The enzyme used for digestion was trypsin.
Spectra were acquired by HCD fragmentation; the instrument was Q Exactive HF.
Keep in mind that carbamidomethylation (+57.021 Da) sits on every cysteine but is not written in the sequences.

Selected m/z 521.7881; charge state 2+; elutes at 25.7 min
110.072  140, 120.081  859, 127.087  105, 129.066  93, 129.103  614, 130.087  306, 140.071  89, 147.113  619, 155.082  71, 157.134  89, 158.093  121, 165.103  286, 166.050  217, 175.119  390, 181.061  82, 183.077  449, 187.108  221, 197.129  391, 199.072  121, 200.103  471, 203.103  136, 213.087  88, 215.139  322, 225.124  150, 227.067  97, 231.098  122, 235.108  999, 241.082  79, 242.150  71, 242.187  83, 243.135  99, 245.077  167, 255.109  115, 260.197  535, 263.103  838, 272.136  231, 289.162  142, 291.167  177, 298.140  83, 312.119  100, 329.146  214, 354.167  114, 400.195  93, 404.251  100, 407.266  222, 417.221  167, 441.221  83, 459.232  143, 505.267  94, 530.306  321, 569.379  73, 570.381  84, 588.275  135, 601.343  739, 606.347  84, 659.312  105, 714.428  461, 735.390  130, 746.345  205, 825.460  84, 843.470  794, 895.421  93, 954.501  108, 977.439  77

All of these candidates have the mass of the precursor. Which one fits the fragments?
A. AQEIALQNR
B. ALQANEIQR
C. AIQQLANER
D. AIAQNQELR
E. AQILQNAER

A fits best.

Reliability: secure, 99%
Peak identities: 175.119 = y1, 289.162 = y2, 417.221 = y3, 530.306 = y4, 601.343 = y5, 714.428 = y6, 843.470 = y7, 200.103 = b2, 329.146 = b3, 158.093 = y1-NH3, 272.136 = y2-NH3, 400.195 = y3-NH3, 825.460 = y7-H2O, 954.501 = y8-NH3, 183.077 = b2-NH3, 312.119 = b3-NH3